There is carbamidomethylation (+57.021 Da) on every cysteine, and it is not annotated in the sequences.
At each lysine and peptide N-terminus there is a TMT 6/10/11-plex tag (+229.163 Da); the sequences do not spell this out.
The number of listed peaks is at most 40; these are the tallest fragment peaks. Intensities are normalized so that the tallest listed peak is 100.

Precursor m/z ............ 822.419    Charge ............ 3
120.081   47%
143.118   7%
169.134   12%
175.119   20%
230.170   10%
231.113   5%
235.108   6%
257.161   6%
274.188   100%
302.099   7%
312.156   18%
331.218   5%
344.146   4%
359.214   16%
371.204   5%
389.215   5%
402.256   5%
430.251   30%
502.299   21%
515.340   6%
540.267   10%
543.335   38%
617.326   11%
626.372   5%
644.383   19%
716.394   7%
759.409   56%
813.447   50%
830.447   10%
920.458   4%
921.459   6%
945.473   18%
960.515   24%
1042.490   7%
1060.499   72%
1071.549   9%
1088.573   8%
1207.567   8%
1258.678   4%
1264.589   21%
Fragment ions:
m/z 175.119: y(1)
m/z 274.188: y(2)
m/z 389.215: y(3)
m/z 502.299: y(4)
m/z 617.326: y(5)
m/z 716.394: y(6)
m/z 813.447: y(7)
m/z 960.515: y(8)
m/z 1088.573: y(9)
m/z 1258.678: y(11)
m/z 359.214: b(1)
m/z 430.251: b(2)
m/z 543.335: b(3)
m/z 644.383: b(4)
m/z 759.409: b(5)
m/z 830.447: b(6)
m/z 945.473: b(7)
m/z 1060.499: b(8)
m/z 1207.567: b(9)
m/z 1264.589: b(10)
m/z 257.161: y(2)-NH3
m/z 371.204: y(3)-H2O
m/z 1071.549: y(9)-NH3
m/z 626.372: b(4)-H2O
m/z 1042.490: b(8)-H2O
m/z 331.218: a(1)
m/z 402.256: a(2)
m/z 515.340: a(3)
m/z 302.099: int. DAD
m/z 312.156: int. PVD
m/z 344.146: int. DLD
m/z 540.267: int. PVDLD
m/z 120.081: imm F
m/z 230.170: cleaved tag
Possible sequences:
- EALTDADDFGLQFPVDLDVR - 0.99
Modified residues: only the fixed ones
Molecular formula: C107[13C]4H170N25[15N]O37
Explained intensity: 95%

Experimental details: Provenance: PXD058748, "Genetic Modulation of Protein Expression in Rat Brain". The analysed material came from Rattus norvegicus. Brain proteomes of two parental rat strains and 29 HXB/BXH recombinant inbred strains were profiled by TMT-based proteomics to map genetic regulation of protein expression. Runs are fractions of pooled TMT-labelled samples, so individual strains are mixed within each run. Peptides were produced with trypsin as the protease. Instrument and fragmentation method: Orbitrap Fusion, HCD.